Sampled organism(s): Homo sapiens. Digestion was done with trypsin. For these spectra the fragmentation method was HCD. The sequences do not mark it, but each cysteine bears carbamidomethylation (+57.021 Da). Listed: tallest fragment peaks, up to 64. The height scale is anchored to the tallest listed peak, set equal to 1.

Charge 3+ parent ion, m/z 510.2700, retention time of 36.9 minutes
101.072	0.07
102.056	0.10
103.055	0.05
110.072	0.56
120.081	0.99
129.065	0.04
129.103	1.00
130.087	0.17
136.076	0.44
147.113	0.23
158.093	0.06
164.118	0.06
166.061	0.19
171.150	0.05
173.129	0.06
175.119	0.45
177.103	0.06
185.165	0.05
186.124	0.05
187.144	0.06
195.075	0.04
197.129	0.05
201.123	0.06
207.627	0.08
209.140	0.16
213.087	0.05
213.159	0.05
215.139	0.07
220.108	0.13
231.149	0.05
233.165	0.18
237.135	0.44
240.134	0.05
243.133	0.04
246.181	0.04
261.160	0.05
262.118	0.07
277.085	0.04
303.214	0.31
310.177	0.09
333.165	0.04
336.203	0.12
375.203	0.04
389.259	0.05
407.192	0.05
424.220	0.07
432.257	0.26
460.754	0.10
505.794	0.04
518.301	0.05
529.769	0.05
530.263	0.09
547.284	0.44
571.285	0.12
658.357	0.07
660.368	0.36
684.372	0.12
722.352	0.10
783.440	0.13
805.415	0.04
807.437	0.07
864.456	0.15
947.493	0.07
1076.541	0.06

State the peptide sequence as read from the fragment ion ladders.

Precursor neutral mass is 1527.788 Da (m/z 510.2700, charge state 3+).

Beginning at water plus a proton (19.018), read the y ions from the C-terminus:
y1 175.119: +156.101 = R
y2 303.214: +128.095 = K
y3 432.257: +129.043 = E
y4 547.284: +115.027 = D
y5 660.368: +113.084 = L/I
y6 807.437: +147.069 = F
y7 864.456: +57.019 = G
From the final y ion to the whole peptide (MH+): 664.34 = residues not identified by this step

b series, read from the N-terminus, starting from a proton (1.007):
b 389.259: +388.252 = residues not identified by this step
b 518.301: +129.042 = E
b 722.352: +204.051 = a gap that fits G + M(+15.99) (order open)

Joining the ladders at b 518.301 and y 864.456: 147.05 = M(+15.99)

Putting the steps together: {388.252}EM(ox)GFLDEKR. This is not a full sequence. Each L may be isoleucine.

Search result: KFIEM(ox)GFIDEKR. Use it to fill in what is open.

KFI accounts for the 388.252 gap (calc. 388.247).
Total: 1527.776 Da calculated, 1527.788 Da from the precursor.

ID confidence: very likely, 90%
Ion assignments:
102.06	Imm-E
120.08	Imm-F
158.09	y1-17
175.12	y1
186.12	b3-18^2
207.63	y3-18^2
303.21	y2
389.26	b3
424.22	y7-17^2
432.26	y3
518.30	b4
530.26	y4-17
547.28	y4
658.36	b6-64
660.37	y5
722.35	b6
807.44	y6
864.46	y7
947.49	y8-64
1076.54	y9-64